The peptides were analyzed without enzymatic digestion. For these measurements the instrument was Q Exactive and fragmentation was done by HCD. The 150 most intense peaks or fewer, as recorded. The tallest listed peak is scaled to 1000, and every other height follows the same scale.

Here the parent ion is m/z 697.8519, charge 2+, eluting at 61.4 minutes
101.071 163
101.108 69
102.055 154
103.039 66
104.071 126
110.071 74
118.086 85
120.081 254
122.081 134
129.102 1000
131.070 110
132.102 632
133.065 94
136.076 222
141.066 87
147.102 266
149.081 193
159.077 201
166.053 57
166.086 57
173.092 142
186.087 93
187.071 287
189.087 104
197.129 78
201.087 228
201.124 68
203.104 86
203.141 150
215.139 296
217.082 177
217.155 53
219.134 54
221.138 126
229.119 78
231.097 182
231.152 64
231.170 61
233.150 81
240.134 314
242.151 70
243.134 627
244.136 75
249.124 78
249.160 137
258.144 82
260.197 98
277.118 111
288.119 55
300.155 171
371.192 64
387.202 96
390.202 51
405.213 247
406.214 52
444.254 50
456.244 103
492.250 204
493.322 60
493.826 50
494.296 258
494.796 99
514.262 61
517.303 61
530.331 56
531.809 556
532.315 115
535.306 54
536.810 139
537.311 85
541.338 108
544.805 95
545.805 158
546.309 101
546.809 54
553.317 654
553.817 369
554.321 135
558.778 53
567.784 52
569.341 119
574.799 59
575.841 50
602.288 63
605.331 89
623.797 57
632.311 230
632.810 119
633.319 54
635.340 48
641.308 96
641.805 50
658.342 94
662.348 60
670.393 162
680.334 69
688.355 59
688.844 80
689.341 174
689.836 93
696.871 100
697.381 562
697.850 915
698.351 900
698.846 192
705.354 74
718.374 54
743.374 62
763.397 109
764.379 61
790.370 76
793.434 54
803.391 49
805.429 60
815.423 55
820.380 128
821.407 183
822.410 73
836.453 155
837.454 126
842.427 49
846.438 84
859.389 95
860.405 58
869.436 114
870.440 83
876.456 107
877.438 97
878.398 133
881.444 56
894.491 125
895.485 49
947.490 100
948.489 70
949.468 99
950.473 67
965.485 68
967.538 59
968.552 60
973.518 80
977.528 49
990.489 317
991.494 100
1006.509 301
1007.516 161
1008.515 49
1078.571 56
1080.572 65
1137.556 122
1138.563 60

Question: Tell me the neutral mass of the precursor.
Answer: In daltons, 1393.689, from (m/z − 1.00728) × 2.

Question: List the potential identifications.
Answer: KEFPNFDKQEL [0.99]

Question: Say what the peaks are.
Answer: 101.071 -> immonium Q, 101.108 -> a1, 102.055 -> immonium E, 120.081 -> immonium F, 132.102 -> y1, 240.134 -> b2-18, 243.134 -> y2-18, 244.136 -> y2-18 M+1, 258.144 -> b2, 371.192 -> y3-18, 387.202 -> b3-18, 390.202 -> y6^2+, 405.213 -> b3, 406.214 -> b3 M+1, 517.303 -> y4, 558.778 -> b9-18^2+, 567.784 -> b9^2+, 623.797 -> b10-17^2+, 632.311 -> b10^2+, 632.810 -> b10^2+ M+1, 688.844 -> parent-18^2+, 689.341 -> parent-17^2+, 697.850 -> parent^2+, 698.351 -> parent^2+ M+1, 860.405 -> b7-18, 878.398 -> b7, 990.489 -> y8, 991.494 -> y8 M+1, 1006.509 -> b8, 1007.516 -> b8 M+1, 1008.515 -> b8 M+2, 1137.556 -> y9, 1138.563 -> y9 M+1

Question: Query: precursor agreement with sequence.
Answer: The mass error is +1.1 ppm, as the calculated m/z is 697.8512.

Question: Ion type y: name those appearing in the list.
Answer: y1, y4, y6, y8 and y9.